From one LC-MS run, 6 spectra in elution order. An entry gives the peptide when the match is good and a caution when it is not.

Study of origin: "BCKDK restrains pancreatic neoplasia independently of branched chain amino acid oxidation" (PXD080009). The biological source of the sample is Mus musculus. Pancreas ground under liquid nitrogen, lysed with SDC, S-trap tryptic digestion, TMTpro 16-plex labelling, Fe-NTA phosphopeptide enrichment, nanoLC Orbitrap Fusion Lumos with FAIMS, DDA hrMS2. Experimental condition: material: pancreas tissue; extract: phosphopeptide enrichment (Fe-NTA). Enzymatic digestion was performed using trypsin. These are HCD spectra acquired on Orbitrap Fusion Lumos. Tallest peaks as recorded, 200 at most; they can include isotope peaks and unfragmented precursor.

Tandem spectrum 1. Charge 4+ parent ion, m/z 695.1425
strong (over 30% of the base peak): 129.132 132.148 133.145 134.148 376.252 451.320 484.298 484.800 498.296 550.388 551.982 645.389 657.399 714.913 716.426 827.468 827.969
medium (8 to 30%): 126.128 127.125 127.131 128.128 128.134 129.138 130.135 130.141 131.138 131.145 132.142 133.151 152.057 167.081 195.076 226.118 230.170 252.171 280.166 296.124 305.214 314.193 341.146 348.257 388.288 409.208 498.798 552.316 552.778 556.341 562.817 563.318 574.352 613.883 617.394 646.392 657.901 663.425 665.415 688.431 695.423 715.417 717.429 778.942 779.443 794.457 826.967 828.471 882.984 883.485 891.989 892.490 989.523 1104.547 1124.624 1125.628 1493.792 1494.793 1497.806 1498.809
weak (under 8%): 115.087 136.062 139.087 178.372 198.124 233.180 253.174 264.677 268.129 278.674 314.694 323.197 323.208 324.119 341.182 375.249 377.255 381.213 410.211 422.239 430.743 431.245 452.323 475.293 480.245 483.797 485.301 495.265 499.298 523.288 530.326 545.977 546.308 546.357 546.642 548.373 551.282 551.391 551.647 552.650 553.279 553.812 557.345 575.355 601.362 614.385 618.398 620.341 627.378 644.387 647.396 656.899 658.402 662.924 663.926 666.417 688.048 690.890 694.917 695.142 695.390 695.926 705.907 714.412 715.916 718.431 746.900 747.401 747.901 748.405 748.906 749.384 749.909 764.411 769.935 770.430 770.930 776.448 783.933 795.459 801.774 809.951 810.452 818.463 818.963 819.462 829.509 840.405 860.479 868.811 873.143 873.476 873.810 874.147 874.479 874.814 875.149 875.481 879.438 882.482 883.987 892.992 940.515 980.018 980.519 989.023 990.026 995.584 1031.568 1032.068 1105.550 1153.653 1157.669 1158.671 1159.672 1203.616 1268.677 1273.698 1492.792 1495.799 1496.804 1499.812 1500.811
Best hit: [TMTpro]-APTAALS[Dehydrated]PEPQDSK[TMTpro]EDVK[TMTpro] (0.85)
Modified residues: a TMTpro tag on the N-terminus, dehydration on S7, a TMTpro tag on K14 and a TMTpro tag on K18; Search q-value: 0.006
Fragment ions:
451.320 → y1
550.388 → y2
665.415 → y3
794.457 → y4
613.883 → y5 2+
657.399 → y6 2+
714.913 → y7 2+
778.942 → y8 2+
827.468 → y9 2+
551.982 → y9 3+
891.989 → y10 2+
940.515 → y11 2+
1031.568 → y13 2+
688.048 → y13 3+
376.252 → b1
574.352 → b3
645.389 → b4
716.426 → b5
829.509 → b6
995.584 → b8
1124.624 → b9
776.448 → y4-H2O
705.907 → y7-H2O 2+
769.935 → y8-H2O 2+
770.430 → y8-NH3 2+
818.463 → y9-H2O 2+
882.984 → y10-H2O 2+
556.341 → b3-H2O
627.378 → b4-H2O
348.257 → a1
546.357 → a3
617.394 → a4
688.431 → a5
690.890 → precursor-NH3 4+
695.142 → precursor 4+
139.087 → int(S[Dehydrated]P-CO)
167.081 → int(S[Dehydrated]P)
198.124 → int(PQ-CO)
226.118 → int(PQ)
280.166 → int(LS[Dehydrated]P)
296.124 → int(S[Dehydrated]PE)
341.146 → int(PQD)
341.182 → int(PTAA)
409.208 → int(LS[Dehydrated]PE)
523.288 → int(PTAALS[Dehydrated])
764.411 → int(DSK[TMTpro]E)
860.479 → int(PQDSK[TMTpro])
989.523 → int(PQDSK[TMTpro]E)
305.214 → whole tag
126.128 → reporter
127.125 → reporter
127.131 → reporter
128.128 → reporter
128.134 → reporter
129.132 → reporter
129.138 → reporter
130.135 → reporter
130.141 → reporter
131.138 → reporter
131.145 → reporter
132.142 → reporter
132.148 → reporter
133.145 → reporter
133.151 → reporter
134.148 → reporter
377.255 → b1 M+1
410.211 → int(LS[Dehydrated]PE) M+1
452.323 → y1 M+1
551.391 → y2 M+1
552.316 → y9 3+ M+1
552.650 → y9 3+ M+2
557.345 → b3-H2O M+1
575.355 → b3 M+1
614.385 → y5 2+ M+1
618.398 → a4 M+1
646.392 → b4 M+1
647.396 → b4 M+2
657.901 → y6 2+ M+1
658.402 → y6 2+ M+2
666.417 → y3 M+1
695.390 → precursor 4+ M+1
715.417 → y7 2+ M+1
715.916 → y7 2+ M+2
717.429 → b5 M+1
718.431 → b5 M+2
770.930 → y8-NH3 2+ M+1
779.443 → y8 2+ M+1
795.459 → y4 M+1
818.963 → y9-H2O 2+ M+1
819.462 → y9-H2O 2+ M+2
827.969 → y9 2+ M+1
828.471 → y9 2+ M+2
883.485 → y10-H2O 2+ M+1
883.987 → y10-H2O 2+ M+2
892.490 → y10 2+ M+1
892.992 → y10 2+ M+2
1032.068 → y13 2+ M+1
1125.628 → b9 M+1

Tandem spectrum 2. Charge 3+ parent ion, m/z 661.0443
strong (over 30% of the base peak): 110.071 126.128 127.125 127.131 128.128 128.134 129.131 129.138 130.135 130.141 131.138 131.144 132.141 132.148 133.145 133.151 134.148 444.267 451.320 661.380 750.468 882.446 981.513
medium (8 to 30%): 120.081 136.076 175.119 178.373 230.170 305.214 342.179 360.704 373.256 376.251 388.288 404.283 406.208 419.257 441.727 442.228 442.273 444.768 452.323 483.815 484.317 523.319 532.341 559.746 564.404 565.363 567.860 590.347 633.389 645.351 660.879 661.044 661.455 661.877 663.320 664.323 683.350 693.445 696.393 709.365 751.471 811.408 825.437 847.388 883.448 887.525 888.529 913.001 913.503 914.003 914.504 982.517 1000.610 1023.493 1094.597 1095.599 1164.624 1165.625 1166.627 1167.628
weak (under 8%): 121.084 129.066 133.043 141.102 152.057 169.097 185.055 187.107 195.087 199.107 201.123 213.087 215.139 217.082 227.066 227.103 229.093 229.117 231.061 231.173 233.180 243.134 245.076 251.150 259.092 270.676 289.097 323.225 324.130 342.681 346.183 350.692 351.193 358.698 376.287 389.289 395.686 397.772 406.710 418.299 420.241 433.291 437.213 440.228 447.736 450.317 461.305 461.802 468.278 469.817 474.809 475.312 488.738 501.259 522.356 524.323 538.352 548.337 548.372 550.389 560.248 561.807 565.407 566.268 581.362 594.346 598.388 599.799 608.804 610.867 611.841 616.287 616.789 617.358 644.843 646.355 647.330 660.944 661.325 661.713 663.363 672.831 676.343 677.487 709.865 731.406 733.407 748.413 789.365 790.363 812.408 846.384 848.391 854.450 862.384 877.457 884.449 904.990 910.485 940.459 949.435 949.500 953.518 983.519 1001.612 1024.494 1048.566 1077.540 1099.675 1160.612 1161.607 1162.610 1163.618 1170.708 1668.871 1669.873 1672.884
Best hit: [TMTpro]-AFC[Carbamidomethyl]QAVLHGEIK[TMTpro] (0.99)
Modified residues: a TMTpro tag on the N-terminus, carbamidomethylation on C3 and a TMTpro tag on K12; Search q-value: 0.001
Fragment ions:
451.320 → y1
564.404 → y2
693.445 → y3
750.468 → y4
887.525 → y5
444.267 → y5 2+
1000.610 → y6
1099.675 → y7
1170.708 → y8
376.251 → b1
523.319 → b2
683.350 → b3
811.408 → b4
882.446 → b5
981.513 → b6
1094.597 → b7
644.843 → b9 2+
709.365 → b10 2+
854.450 → a5
953.518 → a6
661.044 → precursor 3+
195.087 → int(HG)
215.139 → int(EI-CO)
243.134 → int(EI)
251.150 → int(LH)
289.097 → int(C[Carbamidomethyl]Q)
324.130 → int(HGE)
437.213 → int(LHGE)
110.071 → imm(H)
120.081 → imm(F)
133.043 → imm(C(cam))
305.214 → whole tag
126.128 → reporter
127.125 → reporter
127.131 → reporter
128.128 → reporter
128.134 → reporter
129.131 → reporter
129.138 → reporter
130.135 → reporter
130.141 → reporter
131.138 → reporter
131.144 → reporter
132.141 → reporter
132.148 → reporter
133.145 → reporter
133.151 → reporter
134.148 → reporter
121.084 → imm(F) M+1
444.768 → y5 2+ M+1
452.323 → y1 M+1
524.323 → b2 M+1
565.407 → y2 M+1
709.865 → b10 2+ M+1
751.471 → y4 M+1
812.408 → b4 M+1
883.448 → b5 M+1
884.449 → b5 M+2
888.529 → y5 M+1
982.517 → b6 M+1
983.519 → b6 M+2
1001.612 → y6 M+1
1095.599 → b7 M+1

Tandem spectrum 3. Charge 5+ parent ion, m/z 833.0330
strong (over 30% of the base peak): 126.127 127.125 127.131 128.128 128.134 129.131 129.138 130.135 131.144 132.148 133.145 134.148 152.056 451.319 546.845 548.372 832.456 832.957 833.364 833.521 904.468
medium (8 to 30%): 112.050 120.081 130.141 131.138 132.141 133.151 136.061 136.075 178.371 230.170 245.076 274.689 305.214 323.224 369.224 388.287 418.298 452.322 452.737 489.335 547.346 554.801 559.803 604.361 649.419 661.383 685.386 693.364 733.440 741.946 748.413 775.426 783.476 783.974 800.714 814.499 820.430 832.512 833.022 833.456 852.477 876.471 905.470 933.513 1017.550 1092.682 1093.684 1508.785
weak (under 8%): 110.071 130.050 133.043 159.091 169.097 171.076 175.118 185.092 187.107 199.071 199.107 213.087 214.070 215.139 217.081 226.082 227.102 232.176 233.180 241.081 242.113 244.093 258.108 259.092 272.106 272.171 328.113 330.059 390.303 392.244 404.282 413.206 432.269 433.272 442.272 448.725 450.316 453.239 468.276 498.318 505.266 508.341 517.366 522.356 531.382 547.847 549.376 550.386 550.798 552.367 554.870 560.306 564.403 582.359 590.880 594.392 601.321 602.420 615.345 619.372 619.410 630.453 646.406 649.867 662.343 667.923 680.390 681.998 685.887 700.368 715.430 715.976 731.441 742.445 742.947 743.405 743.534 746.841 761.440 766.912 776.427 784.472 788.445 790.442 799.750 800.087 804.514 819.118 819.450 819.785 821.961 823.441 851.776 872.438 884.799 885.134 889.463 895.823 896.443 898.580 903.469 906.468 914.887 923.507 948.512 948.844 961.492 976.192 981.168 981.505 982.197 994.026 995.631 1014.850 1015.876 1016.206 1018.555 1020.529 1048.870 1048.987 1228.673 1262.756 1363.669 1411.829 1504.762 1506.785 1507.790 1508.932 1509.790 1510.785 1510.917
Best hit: [TMTpro]-IADGNEITTGTMVSSIDSEK[TMTpro]QDS[Phospho]PPPK[TMTpro]PPR as its M+1 isotope (0.35); else [TMTpro]-IADGNEITT[Phospho]GTMVSSIDSEK[TMTpro]QDSPPPK[TMTpro]PPR as its M+1 isotope (0.15); else [TMTpro]-IADGNEITTGTMVS[Phospho]SIDSEK[TMTpro]QDSPPPK[TMTpro]PPR as its M+1 isotope (0.10); else [TMTpro]-IADGNEITTGTMVSSIDS[Phospho]EK[TMTpro]QDSPPPK[TMTpro]PPR as its M+1 isotope (0.10)
These differ only in where the modification sits.
Fragment ions (best match):
175.118 → y1
272.171 → y2
369.224 → y3
898.580 → y5
995.631 → y6
498.318 → y6 2+
1092.682 → y7
546.845 → y7 2+
851.776 → y17 3+
884.799 → y18 3+
981.168 → y21 3+
1014.850 → y22 3+
418.298 → b1
489.335 → b2
604.361 → b3
661.383 → b4
775.426 → b5
904.468 → b6
1017.550 → b7
390.303 → a1
876.471 → a6
244.093 → int(ADG)
305.214 → whole tag
126.127 → reporter
127.125 → reporter
127.131 → reporter
128.128 → reporter
128.134 → reporter
129.131 → reporter
129.138 → reporter
130.135 → reporter
130.141 → reporter
131.138 → reporter
131.144 → reporter
132.141 → reporter
132.148 → reporter
133.145 → reporter
133.151 → reporter
134.148 → reporter
547.346 → y7 2+ M+1
547.847 → y7 2+ M+2
776.427 → b5 M+1
885.134 → y18 3+ M+1
905.470 → b6 M+1
906.468 → b6 M+2
981.505 → y21 3+ M+1
1018.555 → b7 M+1
1093.684 → y7 M+1

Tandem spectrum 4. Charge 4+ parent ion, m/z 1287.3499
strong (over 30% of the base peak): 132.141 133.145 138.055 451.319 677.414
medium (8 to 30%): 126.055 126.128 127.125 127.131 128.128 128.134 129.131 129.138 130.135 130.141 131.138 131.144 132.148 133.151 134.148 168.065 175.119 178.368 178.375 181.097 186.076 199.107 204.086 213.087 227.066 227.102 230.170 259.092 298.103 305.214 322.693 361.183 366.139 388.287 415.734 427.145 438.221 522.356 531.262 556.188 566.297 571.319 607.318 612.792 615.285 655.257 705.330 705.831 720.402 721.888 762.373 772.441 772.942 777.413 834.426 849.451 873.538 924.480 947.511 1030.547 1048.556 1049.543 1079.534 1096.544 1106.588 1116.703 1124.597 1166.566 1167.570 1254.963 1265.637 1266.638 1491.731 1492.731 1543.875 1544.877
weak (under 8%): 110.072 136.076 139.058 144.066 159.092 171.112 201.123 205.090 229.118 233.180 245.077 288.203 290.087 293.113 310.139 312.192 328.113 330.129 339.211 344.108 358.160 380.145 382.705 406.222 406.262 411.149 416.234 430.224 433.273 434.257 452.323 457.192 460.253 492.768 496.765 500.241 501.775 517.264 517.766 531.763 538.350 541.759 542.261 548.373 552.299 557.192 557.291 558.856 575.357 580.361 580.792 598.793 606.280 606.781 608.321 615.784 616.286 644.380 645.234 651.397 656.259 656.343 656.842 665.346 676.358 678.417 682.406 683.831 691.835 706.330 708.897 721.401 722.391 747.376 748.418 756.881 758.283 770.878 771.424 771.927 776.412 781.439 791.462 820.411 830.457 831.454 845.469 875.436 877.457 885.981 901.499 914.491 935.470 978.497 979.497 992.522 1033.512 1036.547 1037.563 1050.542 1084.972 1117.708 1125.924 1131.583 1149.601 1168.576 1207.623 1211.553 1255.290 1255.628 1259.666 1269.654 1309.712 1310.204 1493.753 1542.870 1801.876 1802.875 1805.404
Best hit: [TMTpro]-RNS[Phospho]WATEPTLVLDTEAK[TMTpro]DEPDWEDS[Phospho]PEVSTEELFVGER as its M+1 isotope (0.75); else [TMTpro]-RNS[Phospho]WATEPTLVLDT[Phospho]EAK[TMTpro]DEPDWEDSPEVSTEELFVGER as its M+1 isotope (0.15)
These differ only in where the modification sits.
Fragment ions (best match):
175.119 → y1
361.183 → y3
181.097 → y3 2+
460.253 → y4
607.318 → y5
720.402 → y6
849.451 → y7
978.497 → y8
1079.534 → y9
1166.566 → y10
1265.637 → y11
1491.731 → y13
575.357 → b2
500.241 → b5 2+
615.285 → b7 2+
770.878 → b10 2+
820.411 → b11 2+
531.262 → y9-H2O 2+
644.380 → b3-H3PO4
322.693 → b3-H3PO4 2+
830.457 → b4-H3PO4
415.734 → b4-H3PO4 2+
901.499 → b5-H3PO4
501.775 → b6-H3PO4 2+
541.759 → b6-H2O 2+
1131.583 → b7-H3PO4
1211.553 → b7-H2O
566.297 → b7-H3PO4 2+
606.280 → b7-H2O 2+
665.346 → b9-H3PO4 2+
705.330 → b9-H2O 2+
721.888 → b10-H3PO4 2+
771.424 → b11-H3PO4 2+
1309.712 → b18-H3PO4 2+
312.192 → int(PTL)
748.418 → int(EAK[TMTpro]D)
159.092 → imm(W)
305.214 → whole tag
126.128 → reporter
127.125 → reporter
127.131 → reporter
128.128 → reporter
128.134 → reporter
129.131 → reporter
129.138 → reporter
130.135 → reporter
130.141 → reporter
131.138 → reporter
131.144 → reporter
132.141 → reporter
132.148 → reporter
133.145 → reporter
133.151 → reporter
134.148 → reporter
416.234 → b4-H3PO4 2+ M+1
531.763 → y9-H2O 2+ M+1
542.261 → b6-H2O 2+ M+1
606.781 → b7-H2O 2+ M+1
608.321 → y5 M+1
615.784 → b7 2+ M+1
616.286 → b7 2+ M+2
705.831 → b9-H2O 2+ M+1
706.330 → b9-H2O 2+ M+2
721.401 → y6 M+1
722.391 → b10-H3PO4 2+ M+1
771.927 → b11-H3PO4 2+ M+1
831.454 → b4-H3PO4 M+1
979.497 → y8 M+1
1167.570 → y10 M+1
1168.576 → y10 M+2
1266.638 → y11 M+1
1310.204 → b18-H3PO4 2+ M+1
1492.731 → y13 M+1

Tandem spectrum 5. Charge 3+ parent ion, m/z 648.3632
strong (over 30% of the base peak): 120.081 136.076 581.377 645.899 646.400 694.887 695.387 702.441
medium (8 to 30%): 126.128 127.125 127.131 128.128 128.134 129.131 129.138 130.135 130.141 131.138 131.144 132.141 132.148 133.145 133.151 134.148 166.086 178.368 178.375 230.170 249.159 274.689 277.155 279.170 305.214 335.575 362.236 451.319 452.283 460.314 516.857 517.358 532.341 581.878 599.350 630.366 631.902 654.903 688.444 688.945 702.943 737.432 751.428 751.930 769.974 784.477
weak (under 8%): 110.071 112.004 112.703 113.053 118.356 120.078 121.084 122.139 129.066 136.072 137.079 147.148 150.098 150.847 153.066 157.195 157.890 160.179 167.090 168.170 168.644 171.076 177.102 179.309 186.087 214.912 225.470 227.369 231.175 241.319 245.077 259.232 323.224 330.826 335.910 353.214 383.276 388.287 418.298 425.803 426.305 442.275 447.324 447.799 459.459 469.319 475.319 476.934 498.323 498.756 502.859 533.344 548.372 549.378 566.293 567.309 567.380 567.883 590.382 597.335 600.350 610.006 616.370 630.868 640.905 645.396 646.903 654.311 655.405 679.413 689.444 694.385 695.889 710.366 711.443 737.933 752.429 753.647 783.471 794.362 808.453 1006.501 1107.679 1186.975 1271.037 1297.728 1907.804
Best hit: [TMTpro]-IK[TMTpro]S[Phospho]LEEIYLF (0.99)
Modified residues: a TMTpro tag on the N-terminus, a TMTpro tag on K2 and phosphorylation on S3
Fragment ions:
166.086 → y1
279.170 → y2
418.298 → b1
425.803 → b2 2+
630.366 → b5 2+
694.887 → b6 2+
751.428 → b7 2+
460.314 → b3-H3PO4 2+
516.857 → b4-H3PO4 2+
581.377 → b5-H3PO4 2+
645.899 → b6-H3PO4 2+
702.441 → b7-H3PO4 2+
249.159 → int(IY-CO)
277.155 → int(IY)
120.081 → imm(F)
136.076 → imm(Y)
305.214 → whole tag
126.128 → reporter
127.125 → reporter
127.131 → reporter
128.128 → reporter
128.134 → reporter
129.131 → reporter
129.138 → reporter
130.135 → reporter
130.141 → reporter
131.138 → reporter
131.144 → reporter
132.141 → reporter
132.148 → reporter
133.145 → reporter
133.151 → reporter
134.148 → reporter
121.084 → imm(F) M+1
137.079 → imm(Y) M+1
167.090 → y1 M+1
426.305 → b2 2+ M+1
517.358 → b4-H3PO4 2+ M+1
581.878 → b5-H3PO4 2+ M+1
630.868 → b5 2+ M+1
646.400 → b6-H3PO4 2+ M+1
646.903 → b6-H3PO4 2+ M+2
695.387 → b6 2+ M+1
695.889 → b6 2+ M+2
702.943 → b7-H3PO4 2+ M+1
751.930 → b7 2+ M+1
752.429 → b7 2+ M+2

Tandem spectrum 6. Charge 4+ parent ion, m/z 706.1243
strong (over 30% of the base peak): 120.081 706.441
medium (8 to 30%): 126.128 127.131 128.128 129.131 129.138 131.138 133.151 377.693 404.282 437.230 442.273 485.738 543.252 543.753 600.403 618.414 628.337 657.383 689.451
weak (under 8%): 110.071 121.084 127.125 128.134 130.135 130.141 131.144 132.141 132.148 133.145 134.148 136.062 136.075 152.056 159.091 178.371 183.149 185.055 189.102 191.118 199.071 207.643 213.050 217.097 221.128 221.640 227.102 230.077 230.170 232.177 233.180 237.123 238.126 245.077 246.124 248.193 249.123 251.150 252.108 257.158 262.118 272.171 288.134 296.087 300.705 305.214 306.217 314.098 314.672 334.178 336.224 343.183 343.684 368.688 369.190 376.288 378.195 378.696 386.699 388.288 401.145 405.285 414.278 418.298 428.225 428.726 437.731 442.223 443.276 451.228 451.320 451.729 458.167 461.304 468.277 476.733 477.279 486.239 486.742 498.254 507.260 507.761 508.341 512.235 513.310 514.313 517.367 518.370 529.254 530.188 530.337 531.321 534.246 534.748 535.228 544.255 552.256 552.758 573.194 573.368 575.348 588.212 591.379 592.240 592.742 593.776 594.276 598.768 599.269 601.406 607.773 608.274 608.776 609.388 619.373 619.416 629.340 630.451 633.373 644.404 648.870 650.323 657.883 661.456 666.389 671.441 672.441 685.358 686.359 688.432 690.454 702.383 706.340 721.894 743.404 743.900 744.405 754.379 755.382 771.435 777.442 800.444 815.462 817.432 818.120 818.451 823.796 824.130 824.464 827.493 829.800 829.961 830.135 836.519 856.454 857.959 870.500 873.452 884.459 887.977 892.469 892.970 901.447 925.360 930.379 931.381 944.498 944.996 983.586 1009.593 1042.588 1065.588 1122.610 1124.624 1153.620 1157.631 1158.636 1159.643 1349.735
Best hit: [TMTpro]-VITAFNDGLNHLDS[Phospho]LK[TMTpro]GTFA (0.98)
Modified residues: a TMTpro tag on the N-terminus, phosphorylation on S14 and a TMTpro tag on K16; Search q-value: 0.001
Fragment ions:
237.123 → y2
827.493 → y5
404.282 → b1
517.367 → b2
618.414 → b3
689.451 → b4
836.519 → b5
1065.588 → b7
1122.610 → b8
1349.735 → b10
800.444 → b12 2+
857.959 → b13 2+
1009.593 → y7-H3PO4
1124.624 → y8-H3PO4
829.961 → y13-H3PO4 2+
944.498 → y15-H3PO4 2+
600.403 → b3-H2O
671.441 → b4-H2O
892.469 → b14-H3PO4 2+
376.288 → a1
661.456 → a4
573.368 → int(K[TMTpro]GT-H2O)
591.379 → int(K[TMTpro]GT)
110.071 → imm(H)
120.081 → imm(F)
305.214 → whole tag
126.128 → reporter
127.125 → reporter
127.131 → reporter
128.128 → reporter
128.134 → reporter
129.131 → reporter
129.138 → reporter
130.135 → reporter
130.141 → reporter
131.138 → reporter
131.144 → reporter
132.141 → reporter
132.148 → reporter
133.145 → reporter
133.151 → reporter
134.148 → reporter
121.084 → imm(F) M+1
238.126 → y2 M+1
306.217 → whole tag M+1
405.285 → b1 M+1
518.370 → b2 M+1
601.406 → b3-H2O M+1
619.416 → b3 M+1
672.441 → b4-H2O M+1
690.454 → b4 M+1
892.970 → b14-H3PO4 2+ M+1
944.996 → y15-H3PO4 2+ M+1